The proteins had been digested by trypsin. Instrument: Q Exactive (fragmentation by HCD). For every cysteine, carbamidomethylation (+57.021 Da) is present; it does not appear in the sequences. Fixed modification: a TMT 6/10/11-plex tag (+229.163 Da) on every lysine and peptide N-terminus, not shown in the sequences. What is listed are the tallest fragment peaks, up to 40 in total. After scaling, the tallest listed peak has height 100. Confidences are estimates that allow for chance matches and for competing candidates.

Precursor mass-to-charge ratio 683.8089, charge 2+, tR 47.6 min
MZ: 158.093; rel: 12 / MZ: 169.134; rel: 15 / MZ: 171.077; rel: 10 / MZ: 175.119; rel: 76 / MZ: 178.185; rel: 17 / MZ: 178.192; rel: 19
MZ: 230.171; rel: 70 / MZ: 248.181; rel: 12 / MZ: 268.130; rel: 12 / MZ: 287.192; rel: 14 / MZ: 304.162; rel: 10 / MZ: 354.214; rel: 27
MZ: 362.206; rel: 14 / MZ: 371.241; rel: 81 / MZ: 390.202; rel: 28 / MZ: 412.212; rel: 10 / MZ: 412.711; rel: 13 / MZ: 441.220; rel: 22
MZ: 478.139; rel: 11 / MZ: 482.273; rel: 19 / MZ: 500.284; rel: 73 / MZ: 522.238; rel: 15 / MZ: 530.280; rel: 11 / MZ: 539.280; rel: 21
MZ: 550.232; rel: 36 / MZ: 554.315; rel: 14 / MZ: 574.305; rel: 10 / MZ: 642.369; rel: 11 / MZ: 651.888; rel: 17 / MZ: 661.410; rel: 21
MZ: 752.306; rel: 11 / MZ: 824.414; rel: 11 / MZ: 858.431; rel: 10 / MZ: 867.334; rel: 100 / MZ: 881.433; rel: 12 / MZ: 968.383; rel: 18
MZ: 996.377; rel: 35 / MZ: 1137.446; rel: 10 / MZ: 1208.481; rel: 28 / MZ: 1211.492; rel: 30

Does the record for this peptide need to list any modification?
Yes. Modification(s): oxidation on W3.

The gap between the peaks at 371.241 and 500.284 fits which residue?
The gap is 129.043, which matches glutamate (E), residue mass 129.043.

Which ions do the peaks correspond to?
867.334 b4, 371.241 y3, 175.119 y1, 500.284 y4, 230.171 whole tag, 550.232 b2, 996.377 b5, 390.202 b1, 354.214 y3-NH3, 482.273 y4-H2O, 968.383 a5, 522.238 a2, 362.206 a1, 158.093 y1-NH3, 478.139 internal CW(+15.99)D, 752.306 b3

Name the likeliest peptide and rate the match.
CCW(+15.99)DEPVR (90%)

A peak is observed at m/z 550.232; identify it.
m/z 550.232 is assigned as b2, that is, the first 2 residues (CC), charge 1+.

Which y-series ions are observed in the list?
y1, y3 and y4.